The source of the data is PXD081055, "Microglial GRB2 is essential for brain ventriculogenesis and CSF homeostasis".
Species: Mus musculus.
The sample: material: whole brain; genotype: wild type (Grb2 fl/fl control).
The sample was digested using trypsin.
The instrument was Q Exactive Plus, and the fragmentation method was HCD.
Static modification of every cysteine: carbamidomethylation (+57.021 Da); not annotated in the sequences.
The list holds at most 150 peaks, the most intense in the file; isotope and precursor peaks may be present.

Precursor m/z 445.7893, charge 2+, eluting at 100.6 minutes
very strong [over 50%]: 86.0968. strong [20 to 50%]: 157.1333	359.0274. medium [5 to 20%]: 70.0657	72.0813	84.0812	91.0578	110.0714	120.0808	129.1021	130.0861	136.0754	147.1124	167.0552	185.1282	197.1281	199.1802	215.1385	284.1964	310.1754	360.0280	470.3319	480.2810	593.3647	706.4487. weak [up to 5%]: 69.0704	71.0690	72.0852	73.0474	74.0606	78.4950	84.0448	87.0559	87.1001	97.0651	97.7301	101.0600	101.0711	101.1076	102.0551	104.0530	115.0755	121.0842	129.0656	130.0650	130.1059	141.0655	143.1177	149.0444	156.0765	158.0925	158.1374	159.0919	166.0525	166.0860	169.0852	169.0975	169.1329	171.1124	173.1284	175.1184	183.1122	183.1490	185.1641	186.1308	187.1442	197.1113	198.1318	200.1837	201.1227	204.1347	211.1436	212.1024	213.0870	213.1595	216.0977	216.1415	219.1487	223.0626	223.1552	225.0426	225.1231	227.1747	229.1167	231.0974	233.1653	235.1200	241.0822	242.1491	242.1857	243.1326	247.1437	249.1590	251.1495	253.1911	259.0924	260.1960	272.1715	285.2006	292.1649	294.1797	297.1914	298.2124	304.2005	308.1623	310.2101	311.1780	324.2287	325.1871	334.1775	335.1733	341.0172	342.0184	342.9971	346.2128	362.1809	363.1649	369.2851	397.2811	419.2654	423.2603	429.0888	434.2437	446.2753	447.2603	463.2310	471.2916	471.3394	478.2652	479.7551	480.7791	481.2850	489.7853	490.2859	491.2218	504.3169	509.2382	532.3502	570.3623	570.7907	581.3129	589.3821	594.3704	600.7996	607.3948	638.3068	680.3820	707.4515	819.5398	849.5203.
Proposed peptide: ALILGIYK, 0.99
Mods: none; Molecular formula: C44H75N9O10; Calculated mass: 889.5637 Da; Error: +0.4 ppm; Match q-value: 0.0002; Protein: RAS guanyl-releasing protein 2 (Rasgrp2, Q9QUG9); Species: Mus musculus; Residues whose order the peaks leave open: none
Fragment assignments: 84.0812 [imm K-NH3], 86.0968 [imm L/I], 87.1001 [imm L/I isotope], 101.1076 [imm K], 129.1021 [y1-H2O], 130.0861 [y1-NH3], 130.1059 [y1-H2O isotope], 136.0754 [imm Y], 143.1177 [int(LG-CO)], 147.1124 [y1], 157.1333 [a2], 158.1374 [a2 isotope], 171.1124 [int(LG)], 185.1282 [b2], 186.1308 [b2 isotope], 199.1802 [int(LI-CO)], 200.1837 [int(LI-CO) isotope], 227.1747 [int(LI)], 284.1964 [int(ILG)], 285.2006 [int(ILG) isotope], 292.1649 [y2-H2O], 298.2124 [b3], 310.1754 [y2], 311.1780 [y2 isotope], 334.1775 [int(GIY)], 397.2811 [int(LILG)], 423.2603 [y3], 447.2603 [int(LGIY)], 480.2810 [y4], 481.2850 [y4 isotope], 593.3647 [y5], 594.3704 [y5 isotope], 706.4487 [y6], 707.4515 [y6 isotope], 819.5398 [y7]
Looks chimeric with: VLVFVMGK/2 at m/z 446.77, with 204.1347 [y2], 213.1595 [b2], 335.1733 [y3], 434.2437 [y4], 581.3129 [y5], 680.3820 [y6]